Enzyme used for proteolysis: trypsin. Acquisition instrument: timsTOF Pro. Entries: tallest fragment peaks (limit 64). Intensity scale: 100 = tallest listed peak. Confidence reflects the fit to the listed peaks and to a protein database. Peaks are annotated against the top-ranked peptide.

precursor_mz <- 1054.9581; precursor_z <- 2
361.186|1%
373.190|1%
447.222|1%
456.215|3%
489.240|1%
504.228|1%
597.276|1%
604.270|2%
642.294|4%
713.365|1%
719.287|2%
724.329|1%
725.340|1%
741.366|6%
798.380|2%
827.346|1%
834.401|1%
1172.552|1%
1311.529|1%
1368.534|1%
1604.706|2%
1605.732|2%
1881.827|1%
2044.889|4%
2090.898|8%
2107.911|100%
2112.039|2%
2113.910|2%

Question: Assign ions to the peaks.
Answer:
- y3 +DAR, 361.186
- y4 +Q, 489.240
- y5 +D, 604.270
- y6 +D, 719.287
- y11, 1311.529
- y12 +G, 1368.534
- y14 2+ +WV, 827.346
- b5, 456.215
- b6 +W, 642.294
- b7 +V, 741.366
- b8 +G, 798.380
- b12, 1172.552
- b7-NH3, 724.329
- a7, 713.365

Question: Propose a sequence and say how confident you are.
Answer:
1. GNGNIWVGGM[+15.9949]GIW[+31.9898]DDQDAR - 90%

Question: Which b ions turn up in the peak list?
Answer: b5, b6, b7, b8 and b12.